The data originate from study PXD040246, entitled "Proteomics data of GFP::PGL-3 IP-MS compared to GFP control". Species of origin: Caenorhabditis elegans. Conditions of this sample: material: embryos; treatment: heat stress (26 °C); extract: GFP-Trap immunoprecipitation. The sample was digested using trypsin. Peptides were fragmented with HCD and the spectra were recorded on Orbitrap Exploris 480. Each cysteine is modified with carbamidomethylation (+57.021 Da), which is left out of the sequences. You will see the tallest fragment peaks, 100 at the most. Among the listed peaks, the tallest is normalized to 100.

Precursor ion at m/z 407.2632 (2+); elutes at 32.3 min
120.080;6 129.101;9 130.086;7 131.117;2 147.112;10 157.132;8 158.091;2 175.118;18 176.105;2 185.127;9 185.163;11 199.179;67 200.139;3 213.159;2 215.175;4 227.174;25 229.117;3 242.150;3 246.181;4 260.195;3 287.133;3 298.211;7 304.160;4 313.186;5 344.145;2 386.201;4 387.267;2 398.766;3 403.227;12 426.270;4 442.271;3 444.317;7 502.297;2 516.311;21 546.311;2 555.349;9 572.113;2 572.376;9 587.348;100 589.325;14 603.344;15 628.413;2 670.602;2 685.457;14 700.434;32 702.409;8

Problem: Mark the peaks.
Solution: 175.118 y1 +R; 304.160 y2 +E; 403.227 y3 +V; 516.311 y4 +I; 587.348 y5 +A; 700.434 y6 +L; 227.174 b2 +IL; 298.211 b3 +A; 158.091 y1-NH3; 287.133 y2-NH3; 386.201 y3-NH3; 199.179 a2; 157.132 int LA-CO; 185.127 int LA; 185.163 int IV-CO; 213.159 int IV; 229.117 int VE

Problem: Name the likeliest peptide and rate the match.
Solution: ILAIVER
Certainty: very high

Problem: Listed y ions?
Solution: y1, y2, y3, y4, y5 and y6.